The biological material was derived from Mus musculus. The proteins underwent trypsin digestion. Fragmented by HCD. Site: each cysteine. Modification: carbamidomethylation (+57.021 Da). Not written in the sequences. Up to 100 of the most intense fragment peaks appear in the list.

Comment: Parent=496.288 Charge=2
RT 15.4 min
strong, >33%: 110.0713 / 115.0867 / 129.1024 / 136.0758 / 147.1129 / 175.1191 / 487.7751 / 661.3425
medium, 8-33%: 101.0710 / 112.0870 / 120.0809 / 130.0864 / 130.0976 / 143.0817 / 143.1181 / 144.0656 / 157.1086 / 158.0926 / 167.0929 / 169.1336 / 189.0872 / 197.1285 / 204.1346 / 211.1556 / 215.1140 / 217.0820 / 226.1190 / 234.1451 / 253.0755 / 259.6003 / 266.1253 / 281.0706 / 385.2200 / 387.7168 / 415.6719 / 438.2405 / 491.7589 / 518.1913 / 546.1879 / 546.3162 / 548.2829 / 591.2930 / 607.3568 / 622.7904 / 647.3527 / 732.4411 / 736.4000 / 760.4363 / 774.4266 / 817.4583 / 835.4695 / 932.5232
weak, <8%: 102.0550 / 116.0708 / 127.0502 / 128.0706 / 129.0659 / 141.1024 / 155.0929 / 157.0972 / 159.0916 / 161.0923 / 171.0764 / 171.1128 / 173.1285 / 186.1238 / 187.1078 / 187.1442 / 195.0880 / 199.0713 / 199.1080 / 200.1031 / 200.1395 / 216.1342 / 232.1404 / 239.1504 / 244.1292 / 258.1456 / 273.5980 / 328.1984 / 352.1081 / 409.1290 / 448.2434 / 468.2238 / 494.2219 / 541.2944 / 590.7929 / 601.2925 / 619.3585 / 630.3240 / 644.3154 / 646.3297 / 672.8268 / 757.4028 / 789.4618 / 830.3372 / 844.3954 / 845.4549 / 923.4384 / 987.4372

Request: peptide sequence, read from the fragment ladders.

Precursor m/z 496.288 at 2+ works out to 990.561 Da neutral mass.

The y series is read from the C-terminus and starts from water plus a proton (19.018):
y1 175.1191: +156.1013 = R
y2 232.1404: +57.0213 = G
y? 607.3568: +375.2164 = a gap (residues unknown)
y? 736.4000: +129.0432 = E
y? 835.4695: +99.0695 = V
Mass difference, last y ion to MH+: 156.10 = R

b fragments, read from the N-terminus, starting with one proton (1.007):
b? 385.2200: +384.2127 = a gap (residues unknown)
b? 548.2829: +163.0629 = Y
b? 647.3527: +99.0698 = V
b? 760.4363: +113.0836 = L/I
b? 817.4583: +57.0220 = G
MH+ less water exceeds the last b ion by 156.10, corresponding to R

Sequence matched: RVEYVIGR (theoretical mass 990.561 Da). Telling L from I takes more than these masses.

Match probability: 0.99
Annotation: precursor-NH3++ at 487.7751, y1 at 175.1191, immonium Y at 136.0758, y7 at 835.4695, b5 at 647.3527, b6 at 760.4363, y2-NH3 at 215.1140, immonium R-NH3 at 112.0870, y6 at 736.4000, y5 at 607.3568, y1-NH3 at 158.0926, b7 at 817.4583, a6 at 732.4411, y1-H2O at 157.1086, b3 at 385.2200, b4 at 548.2829, immonium E at 102.0550, y3-NH3 at 328.1984, b5-NH3 at 630.3240, y2 at 232.1404, a5 at 619.3585, a7 at 789.4618, b2-NH3 at 239.1504